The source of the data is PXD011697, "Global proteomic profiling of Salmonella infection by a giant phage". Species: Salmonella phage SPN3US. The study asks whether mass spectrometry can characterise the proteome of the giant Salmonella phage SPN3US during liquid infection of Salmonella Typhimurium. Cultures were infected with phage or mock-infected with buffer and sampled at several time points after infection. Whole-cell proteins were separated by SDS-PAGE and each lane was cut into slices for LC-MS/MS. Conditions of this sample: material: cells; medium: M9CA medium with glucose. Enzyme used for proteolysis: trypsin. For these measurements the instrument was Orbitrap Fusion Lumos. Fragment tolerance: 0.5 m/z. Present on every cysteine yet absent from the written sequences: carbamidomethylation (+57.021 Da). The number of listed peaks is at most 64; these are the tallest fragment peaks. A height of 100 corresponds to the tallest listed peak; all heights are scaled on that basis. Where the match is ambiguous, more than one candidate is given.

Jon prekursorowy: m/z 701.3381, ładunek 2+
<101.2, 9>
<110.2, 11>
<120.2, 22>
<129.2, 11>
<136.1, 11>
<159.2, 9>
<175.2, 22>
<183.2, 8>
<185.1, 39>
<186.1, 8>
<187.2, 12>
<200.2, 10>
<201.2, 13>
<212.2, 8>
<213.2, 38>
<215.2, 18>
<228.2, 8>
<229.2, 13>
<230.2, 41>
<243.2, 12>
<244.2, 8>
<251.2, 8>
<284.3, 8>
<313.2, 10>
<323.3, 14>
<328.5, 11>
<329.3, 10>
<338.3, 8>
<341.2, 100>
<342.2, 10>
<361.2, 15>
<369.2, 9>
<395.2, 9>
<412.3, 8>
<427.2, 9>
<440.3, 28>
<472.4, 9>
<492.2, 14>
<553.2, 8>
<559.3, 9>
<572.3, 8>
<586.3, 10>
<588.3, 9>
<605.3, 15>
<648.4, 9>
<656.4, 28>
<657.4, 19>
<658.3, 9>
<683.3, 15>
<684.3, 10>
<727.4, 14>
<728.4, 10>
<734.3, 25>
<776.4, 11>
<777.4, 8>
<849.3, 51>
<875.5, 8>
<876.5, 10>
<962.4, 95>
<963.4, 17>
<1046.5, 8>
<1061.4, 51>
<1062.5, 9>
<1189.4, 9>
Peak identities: y1 (175.2), a2 (185.1), b2 (213.2), a3 (313.2), b3-H2O (323.3), b3 (341.2), y3 (361.2), a4 (412.3), b4 (440.3), y4 (492.2), b5 (553.2), y5-NH3 (588.3), y5 (605.3), y6 (734.3), y7 (849.3), y8 (962.4), y8 isotope (963.4), y9 (1061.4), y9 isotope (1062.5), y10 (1189.4)
Proposed peptide: [+26.0157]-DAQVLDELMGER
Certainty: highly likely
PTMs: an acetaldehyde adduct on the N-terminus
Monoisotopic mass: 1400.6606 Da
Mass error: +0.8 ppm
Bond coverage: 9 of 11
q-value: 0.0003
Neutral mass: 1400.662 Da
Order not shown by the fragments: D1-A2, G10-E11